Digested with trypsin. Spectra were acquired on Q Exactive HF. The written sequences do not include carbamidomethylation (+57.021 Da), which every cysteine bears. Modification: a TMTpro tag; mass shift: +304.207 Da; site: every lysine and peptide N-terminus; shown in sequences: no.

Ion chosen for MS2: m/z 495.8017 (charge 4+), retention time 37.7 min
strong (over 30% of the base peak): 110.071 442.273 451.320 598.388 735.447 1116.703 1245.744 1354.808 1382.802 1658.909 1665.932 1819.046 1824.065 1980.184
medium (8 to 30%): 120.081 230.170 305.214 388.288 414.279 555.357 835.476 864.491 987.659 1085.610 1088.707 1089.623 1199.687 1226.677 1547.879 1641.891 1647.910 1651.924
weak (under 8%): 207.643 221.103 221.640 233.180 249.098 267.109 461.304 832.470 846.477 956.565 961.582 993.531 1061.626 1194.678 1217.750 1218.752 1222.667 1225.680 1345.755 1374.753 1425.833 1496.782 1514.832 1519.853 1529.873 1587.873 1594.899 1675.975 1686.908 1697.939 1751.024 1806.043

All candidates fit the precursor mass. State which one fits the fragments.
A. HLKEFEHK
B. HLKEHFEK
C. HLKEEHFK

C, namely HLKEEHFK.

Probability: 0.99
Fragment annotation:
ion	m/z
Imm-H	110.071
Imm-F	120.081
b1 2+	221.640
int(EH-H2O)	249.098
int(EH)	267.109
tag ion	305.214
a1	414.279
b1	442.273
y1	451.320
b2	555.357
y2	598.388
y3	735.447
y4-H2O	846.477
y4	864.491
b3	987.659
y5	993.531
a4	1088.707
b4	1116.703
a5	1217.750
a5 isotope	1218.752
b5	1245.744
a6	1354.808
b6	1382.802
y6	1425.833
b7	1529.873
parent	1980.184